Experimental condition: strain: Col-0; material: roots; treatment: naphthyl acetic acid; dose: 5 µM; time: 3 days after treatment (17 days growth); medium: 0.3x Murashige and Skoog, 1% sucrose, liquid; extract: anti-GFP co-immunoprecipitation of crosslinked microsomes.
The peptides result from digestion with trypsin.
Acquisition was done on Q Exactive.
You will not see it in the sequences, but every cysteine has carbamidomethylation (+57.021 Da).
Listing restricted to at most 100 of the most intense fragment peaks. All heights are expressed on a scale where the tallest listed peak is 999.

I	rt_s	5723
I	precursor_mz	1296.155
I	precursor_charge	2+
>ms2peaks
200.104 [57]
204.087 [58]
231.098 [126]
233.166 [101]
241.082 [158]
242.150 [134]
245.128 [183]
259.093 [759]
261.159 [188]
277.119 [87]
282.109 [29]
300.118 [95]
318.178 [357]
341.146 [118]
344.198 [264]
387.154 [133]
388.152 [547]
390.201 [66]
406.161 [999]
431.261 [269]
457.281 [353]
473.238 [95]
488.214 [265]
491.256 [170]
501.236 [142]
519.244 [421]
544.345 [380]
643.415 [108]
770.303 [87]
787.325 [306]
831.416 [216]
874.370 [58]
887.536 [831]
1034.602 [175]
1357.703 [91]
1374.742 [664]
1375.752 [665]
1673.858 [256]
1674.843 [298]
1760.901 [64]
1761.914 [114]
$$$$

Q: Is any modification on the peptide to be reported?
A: No.

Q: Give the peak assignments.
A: 261.159 [y2 +NK], 318.178 [y3 +G], 431.261 [y4 +I], 544.345 [y5 +L], 643.415 [y6 +V], 887.536 [y8 +PF], 1034.602 [y9 +F], 1374.742 [y12 +PEN], 1673.858 [y15 +PSD], 1760.901 [y16 +S], 259.093 [b2 +EE], 406.161 [b3 +F], 519.244 [b4 +L], 241.082 [b2-18], 388.152 [b3-18], 501.236 [b4-18], 231.098 [a2], 200.104 [QA internal], 242.150 [IQ internal], 245.128 [FP internal], 277.119 [EF internal], 282.109 [PSD-18 internal], 300.118 [PSD internal], 341.146 [PEN internal], 344.198 [PFV internal], 387.154 [SPSD internal], 390.201 [EFL internal], 457.281 [PFVL internal], 488.214 [PENF internal], 1375.752 [y12 isotope], 1761.914 [y16 isotope]

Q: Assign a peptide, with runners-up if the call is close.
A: {"EEFLIQASPSDPENFPFVLIGNK": "confident, 99%"}

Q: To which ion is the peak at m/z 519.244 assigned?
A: m/z 519.244: b4, the first 4 residues (EEFL), charge 1+.